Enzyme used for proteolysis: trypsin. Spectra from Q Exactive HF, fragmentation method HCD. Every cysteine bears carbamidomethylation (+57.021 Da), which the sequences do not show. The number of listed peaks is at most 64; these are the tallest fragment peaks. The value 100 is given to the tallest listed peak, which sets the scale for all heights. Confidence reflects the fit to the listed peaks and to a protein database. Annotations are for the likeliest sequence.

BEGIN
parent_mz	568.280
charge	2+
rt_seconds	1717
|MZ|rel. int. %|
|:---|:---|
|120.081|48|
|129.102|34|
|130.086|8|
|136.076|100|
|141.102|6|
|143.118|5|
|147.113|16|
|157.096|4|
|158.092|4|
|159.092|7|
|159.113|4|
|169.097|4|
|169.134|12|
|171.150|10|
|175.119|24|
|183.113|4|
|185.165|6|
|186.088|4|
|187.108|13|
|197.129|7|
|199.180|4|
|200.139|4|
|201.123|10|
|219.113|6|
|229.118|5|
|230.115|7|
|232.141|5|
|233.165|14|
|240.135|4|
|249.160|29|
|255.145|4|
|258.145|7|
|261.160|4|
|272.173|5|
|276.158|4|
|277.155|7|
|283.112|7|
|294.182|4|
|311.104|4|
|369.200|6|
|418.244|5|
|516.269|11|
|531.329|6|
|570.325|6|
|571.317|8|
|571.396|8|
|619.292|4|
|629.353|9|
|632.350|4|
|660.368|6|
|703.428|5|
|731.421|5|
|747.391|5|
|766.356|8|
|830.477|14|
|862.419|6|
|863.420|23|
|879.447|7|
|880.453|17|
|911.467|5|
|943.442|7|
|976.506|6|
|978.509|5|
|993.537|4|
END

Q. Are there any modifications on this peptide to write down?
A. No, none to report.

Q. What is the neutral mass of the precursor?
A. Subtract 1.00728 from the m/z and multiply the result by 2: 1134.545 Da.

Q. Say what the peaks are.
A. 120.08 -> immonium F; 136.08 -> immonium Y; 158.09 -> y1-NH3; 175.12 -> y1; 232.14 -> y2; 249.16 -> a2; 277.16 -> b2; 369.20 -> y3; 516.27 -> y4; 629.35 -> y5

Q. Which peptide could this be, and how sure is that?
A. {"YLDDIFHGR": "98%"}

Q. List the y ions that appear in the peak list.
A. y1, y2, y3, y4 and y5.

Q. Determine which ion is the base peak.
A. m/z 136.076 is identified as immonium Y, representing the immonium ion of tyrosine.